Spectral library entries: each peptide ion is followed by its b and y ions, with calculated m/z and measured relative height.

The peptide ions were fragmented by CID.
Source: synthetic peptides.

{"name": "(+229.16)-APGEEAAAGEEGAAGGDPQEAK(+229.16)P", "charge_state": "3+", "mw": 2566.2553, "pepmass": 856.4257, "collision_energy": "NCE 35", "msms": [[301.207, 2728, "b1"], [449.763, 2728, "y6++"], [473.328, 5456, "y2"], [507.277, 2728, "y7++"], [544.366, 1818, "y3"], [564.298, 1818, "y9++"], [584.324, 1818, "b4"], [599.817, 1818, "y10++"], [663.846, 1818, "y12++"], [673.408, 909, "y4"], [713.367, 1818, "b5"], [728.367, 1818, "y13++"], [784.404, 8183, "b6"], [792.889, 1818, "y14++"], [821.400, 1818, "y15++"], [898.520, 10000, "y6"], [926.478, 8183, "b8"], [927.955, 909, "y18++"], [983.500, 1818, "b9"], [1013.547, 9089, "y7"], [1056.998, 1818, "y20++"], [1070.568, 5456, "y8"], [1112.542, 2728, "b10"], [1127.589, 9089, "y9"], [1198.627, 1818, "y10"], [1241.585, 1818, "b11"], [1269.664, 909, "y11"], [1369.643, 2728, "b13"], [1440.680, 1818, "b14"], [1554.723, 909, "b16"], [1669.750, 3636, "b17"]]}

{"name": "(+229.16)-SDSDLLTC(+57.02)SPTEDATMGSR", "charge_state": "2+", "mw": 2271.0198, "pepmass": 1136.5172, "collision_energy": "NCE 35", "msms": [[432.229, 2700, "b2"], [450.213, 300, "y4"], [519.261, 500, "b3"], [551.261, 500, "y5"], [622.298, 7202, "y6"], [634.288, 10000, "b4"], [737.325, 1400, "y7"], [747.372, 3601, "b5"], [819.877, 300, "y15++"], [860.456, 4900, "b6"], [866.367, 400, "y8"], [877.390, 100, "y16++"], [961.504, 1500, "b7"], [967.415, 300, "y9"], [978.420, 200, "y18++"], [1064.468, 3701, "y10"], [1121.535, 1100, "b8"], [1151.500, 2500, "y11"], [1208.567, 2000, "b9"], [1305.619, 100, "b10"], [1311.530, 2700, "y12"], [1406.667, 400, "b11"], [1412.578, 6001, "y13"], [1525.662, 3101, "y14"], [1535.710, 1200, "b12"], [1638.746, 7500, "y15"], [1650.737, 6001, "b13"], [1721.774, 500, "b14"], [1753.773, 300, "y16"], [1822.821, 700, "b15"], [1840.805, 2500, "y17"], [1953.862, 200, "b16"], [1955.832, 200, "y18"]]}

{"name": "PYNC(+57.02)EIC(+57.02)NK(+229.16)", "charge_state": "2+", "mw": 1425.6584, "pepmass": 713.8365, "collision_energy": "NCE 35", "msms": [[261.123, 500, "b2"], [375.166, 1300, "b3"], [376.276, 2000, "y1"], [490.319, 2200, "y2"], [526.757, 600, "y6++"], [535.197, 700, "b4"], [583.778, 1600, "y7++"], [650.349, 10000, "y3"], [664.240, 2100, "b5"], [665.310, 2400, "y8++"], [763.433, 3701, "y4"], [777.324, 2000, "b6"], [892.476, 1600, "y5"], [937.354, 600, "b7"], [1051.397, 600, "b8"], [1052.507, 1899, "y6"], [1166.550, 1500, "y7"]]}

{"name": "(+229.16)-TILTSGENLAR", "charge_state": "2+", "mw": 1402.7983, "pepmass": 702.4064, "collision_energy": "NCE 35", "msms": [[246.156, 430, "y2"], [301.666, 430, "y5++"], [330.177, 753, "y6++"], [331.218, 7202, "b1"], [359.240, 3979, "y3"], [424.217, 215, "y8++"], [444.302, 6880, "b2"], [473.283, 7202, "y4"], [480.759, 538, "y9++"], [537.301, 538, "y10++"], [557.386, 7852, "b3"], [602.326, 968, "y5"], [658.434, 6235, "b4"], [659.347, 4409, "y6"], [745.466, 2795, "b5"], [746.379, 5161, "y7"], [802.487, 1936, "b6"], [847.427, 8926, "y8"], [931.530, 7744, "b7"], [960.511, 10000, "y9"], [1045.573, 7417, "b8"], [1073.595, 7310, "y10"], [1158.657, 2688, "b9"], [1229.694, 7637, "b10"]]}

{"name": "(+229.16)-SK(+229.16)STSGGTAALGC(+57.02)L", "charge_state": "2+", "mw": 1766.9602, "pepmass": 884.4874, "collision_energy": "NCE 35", "msms": [[292.133, 200, "y2"], [462.238, 200, "y4"], [532.311, 200, "b7++"], [533.275, 100, "y5"], [582.835, 1500, "b8++"], [604.312, 500, "y6"], [618.353, 4700, "b9++"], [653.872, 10000, "b10++"], [674.460, 300, "b2"], [710.414, 5200, "b11++"], [738.925, 3000, "b12++"], [761.492, 200, "b3"], [819.403, 3301, "y9"], [862.540, 500, "b4"], [949.572, 300, "b5"], [1006.593, 300, "b6"], [1063.615, 300, "b7"], [1164.662, 600, "b8"], [1235.700, 1200, "b9"], [1306.737, 1500, "b10"], [1419.821, 500, "b11"], [1476.842, 600, "b12"]]}

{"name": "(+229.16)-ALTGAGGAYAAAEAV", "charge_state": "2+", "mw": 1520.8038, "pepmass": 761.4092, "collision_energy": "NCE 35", "msms": [[414.291, 2222, "b2"], [460.240, 2222, "y5"], [515.339, 3332, "b3"], [531.277, 8888, "y6"], [643.398, 2222, "b5"], [694.341, 10000, "y7"], [700.419, 1111, "b6"], [828.478, 4444, "b8"], [991.541, 5553, "b9"], [1062.578, 6664, "b10"], [1133.615, 6664, "b11"], [1204.652, 3332, "b12"]]}

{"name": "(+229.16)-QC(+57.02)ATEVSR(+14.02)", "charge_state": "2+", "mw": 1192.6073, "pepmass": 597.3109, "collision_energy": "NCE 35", "msms": [[189.135, 2300, "y1"], [276.167, 400, "y2"], [303.166, 100, "y5++"], [338.685, 400, "y6++"], [358.229, 4299, "b1"], [375.235, 5698, "y3"], [418.700, 500, "y7++"], [504.278, 1300, "y4"], [518.259, 3401, "b2"], [589.297, 9399, "b3"], [605.325, 900, "y5"], [676.362, 2000, "y6"], [690.344, 2900, "b4"], [819.387, 10000, "b5"], [836.393, 6401, "y7"], [918.455, 4800, "b6"], [1005.487, 6001, "b7"]]}

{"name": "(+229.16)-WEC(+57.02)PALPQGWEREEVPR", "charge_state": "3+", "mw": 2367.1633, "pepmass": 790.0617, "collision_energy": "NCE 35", "msms": [[272.172, 700, "y2"], [371.240, 2300, "y3"], [393.217, 1600, "y6++"], [416.250, 1200, "b1"], [457.738, 200, "y7++"], [500.283, 1500, "y4"], [545.292, 2300, "b2"], [550.778, 200, "y8++"], [579.289, 500, "y9++"], [629.325, 900, "y5"], [643.318, 300, "y10++"], [691.844, 2200, "y11++"], [705.323, 3000, "b3"], [748.386, 800, "y12++"], [802.376, 300, "b4"], [832.431, 3501, "y14++"], [870.430, 900, "b12++"], [873.413, 3601, "b5"], [912.446, 5000, "y15++"], [914.469, 700, "y7"], [934.951, 2800, "b13++"], [976.968, 3501, "y16++"], [986.497, 5298, "b6"], [999.472, 10000, "b14++"], [1049.007, 3701, "b15++"], [1083.549, 400, "b7"], [1097.533, 2400, "b16++"], [1157.570, 200, "y9"], [1211.608, 300, "b8"], [1268.630, 300, "b9"], [1382.681, 300, "y11"], [1454.709, 200, "b10"], [1583.751, 300, "b11"]]}

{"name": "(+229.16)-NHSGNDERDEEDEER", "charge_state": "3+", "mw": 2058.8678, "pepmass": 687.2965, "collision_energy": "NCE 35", "msms": [[284.656, 200, "b3++"], [304.162, 3101, "y2"], [344.213, 100, "b1"], [427.701, 200, "b6++"], [433.204, 1801, "y3"], [481.272, 300, "b2"], [539.226, 1600, "y8++"], [548.231, 1000, "y4"], [568.304, 200, "b3"], [570.273, 500, "b8++"], [603.747, 10000, "y9++"], [625.326, 500, "b4"], [627.787, 1500, "b9++"], [661.261, 1100, "y10++"], [677.274, 1000, "y5"], [692.308, 100, "b10++"], [718.282, 400, "y11++"], [739.368, 200, "b5"], [756.829, 800, "b11++"], [790.309, 400, "y13++"], [806.316, 1300, "y6"], [814.343, 5801, "b12++"], [854.395, 7700, "b6"], [858.838, 300, "y14++"], [878.864, 4199, "b13++"], [921.343, 600, "y7"], [943.385, 2400, "b14++"], [983.438, 500, "b7"]]}